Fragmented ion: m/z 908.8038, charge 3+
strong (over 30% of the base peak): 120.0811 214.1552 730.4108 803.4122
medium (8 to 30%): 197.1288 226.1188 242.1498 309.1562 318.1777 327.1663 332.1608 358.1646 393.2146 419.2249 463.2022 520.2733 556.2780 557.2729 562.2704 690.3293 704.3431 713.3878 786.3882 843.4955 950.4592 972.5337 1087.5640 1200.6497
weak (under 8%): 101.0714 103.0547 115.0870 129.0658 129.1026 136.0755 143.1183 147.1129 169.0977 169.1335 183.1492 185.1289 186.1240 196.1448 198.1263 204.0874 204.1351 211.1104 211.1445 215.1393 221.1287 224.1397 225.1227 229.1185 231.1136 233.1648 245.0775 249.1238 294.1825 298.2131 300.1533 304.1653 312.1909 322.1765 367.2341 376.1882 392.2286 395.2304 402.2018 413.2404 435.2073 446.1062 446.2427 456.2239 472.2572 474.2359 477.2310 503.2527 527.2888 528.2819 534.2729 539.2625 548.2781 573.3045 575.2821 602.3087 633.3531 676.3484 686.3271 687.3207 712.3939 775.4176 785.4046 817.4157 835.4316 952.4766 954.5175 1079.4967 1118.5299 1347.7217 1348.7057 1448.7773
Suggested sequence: QLPAYMVPQTFTFLDELPLTTNGK - 0.50; alternatively QLPAYMVPQTFTFLDEIPLTTNGK - 0.50
Identified fragments (best match): 101.0714 is a1, 120.0811 is F immonium, 129.1026 is y1-H2O, 136.0755 is Y immonium, 147.1129 is y1, 169.0977 is int PA, 169.1335 is int VP-CO, 183.1492 is int LP-CO, 186.1240 is y2-H2O, 197.1288 is int VP, 204.1351 is y2, 211.1445 is int LP, 214.1552 is a2, 215.1393 is int LT, 221.1287 is int TF-CO, 224.1397 is b2-H2O, 225.1227 is b2-NH3, 226.1188 is int PQ, 229.1185 is int LD, 231.1136 is int TF-H2O, 242.1498 is b2, 245.0775 is int DE, 249.1238 is int TF, 294.1825 is int PLT-H2O, 309.1562 is int PQT-H2O, 312.1909 is int PLT, 318.1777 is y3, 322.1765 is b3-NH3, 327.1663 is int PQT, 332.1608 is int PAY, 376.1882 is int FLD, 392.2286 is b4-H2O, 393.2146 is b4-NH3, 402.2018 is y4-NH3, 413.2404 is int PLTT, 419.2249 is y4, 463.2022 is int PAYM, 474.2359 is int PQTF, 520.2733 is y5, 556.2780 is b5-NH3, 562.2704 is int PAYMV, 573.3045 is b5, 575.2821 is int PQTFT, 633.3531 is y6, 676.3484 is a6, 686.3271 is b6-H2O, 687.3207 is b6-NH3, 704.3431 is b6, 712.3939 is y7-H2O, 713.3878 is y7-NH3, 730.4108 is y7, 775.4176 is a7, 785.4046 is b7-H2O, 786.3882 is b7-NH3, 803.4122 is b7, 843.4955 is y8, 972.5337 is y9, 1087.5640 is y10, 1200.6497 is y11, 1347.7217 is y12, 1448.7773 is y13

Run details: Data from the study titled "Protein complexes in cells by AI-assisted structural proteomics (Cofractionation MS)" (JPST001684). The material is from Bacillus subtilis subsp. subtilis str. 168. Experimental condition: strain: 168. Enzymatic digestion was performed using trypsin. The instrument in this experiment was Q Exactive.